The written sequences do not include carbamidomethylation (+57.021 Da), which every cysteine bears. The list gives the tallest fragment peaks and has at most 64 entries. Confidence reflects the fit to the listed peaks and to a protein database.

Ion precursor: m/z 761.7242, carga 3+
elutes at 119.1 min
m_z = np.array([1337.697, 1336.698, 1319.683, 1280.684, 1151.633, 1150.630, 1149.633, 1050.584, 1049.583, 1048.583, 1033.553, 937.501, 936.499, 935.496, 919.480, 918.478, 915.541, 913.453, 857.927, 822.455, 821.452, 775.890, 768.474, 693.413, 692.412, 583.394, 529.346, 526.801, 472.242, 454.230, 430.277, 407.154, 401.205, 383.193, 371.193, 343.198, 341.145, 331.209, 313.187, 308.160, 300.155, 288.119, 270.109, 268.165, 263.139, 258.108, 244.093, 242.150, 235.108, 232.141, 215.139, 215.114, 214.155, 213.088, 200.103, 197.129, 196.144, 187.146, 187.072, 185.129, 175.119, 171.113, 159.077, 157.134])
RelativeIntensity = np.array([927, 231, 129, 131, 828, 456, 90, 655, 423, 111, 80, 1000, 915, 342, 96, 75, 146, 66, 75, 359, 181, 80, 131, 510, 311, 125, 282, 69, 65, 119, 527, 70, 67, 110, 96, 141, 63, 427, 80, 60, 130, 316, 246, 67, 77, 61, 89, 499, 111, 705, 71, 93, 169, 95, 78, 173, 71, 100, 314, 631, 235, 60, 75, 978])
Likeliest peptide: QLAQQFQEEEHFNAPVIVR
ID confidence: probable, 90%
Other possibilities: none
Molecular formula: C102H155N29O31
Monoisotopic mass: 2282.1444 Da
Precursor mass error: +2.8 ppm
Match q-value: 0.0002
Protein match: Spectrin alpha chain (spc-1, Q21408)
Residues: 756-774
Observed mass: 2282.151 Da
Assignments: y1 at 175.119 | a2 at 214.155 | b2 at 242.150 | b3 at 313.187 | y9^2+ at 526.801 | y5 at 583.394 | y7 at 768.474 | y13-NH3^2+ at 775.890 | y14^2+ at 857.927 | y15-NH3^2+ at 913.453 | y8 at 915.541
Likely also present: ALGETLNEYVVVGR, charge 2, m/z 760.41; its peaks: b2 at 185.129 | y2 at 232.141 | y3 at 331.209 | b4 at 371.193 | y4 at 430.277 | b5 at 472.242 | y5 at 529.346 | y6 at 692.412 | y7 at 821.452 | y8 at 935.496 | y9 at 1048.583 | y10 at 1149.633

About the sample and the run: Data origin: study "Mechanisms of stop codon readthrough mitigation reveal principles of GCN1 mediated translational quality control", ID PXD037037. The study's record names Caenorhabditis elegans and Homo sapiens. Enzyme used for proteolysis: trypsin. The measurements used Q Exactive HF as the mass spectrometer and HCD for fragmentation.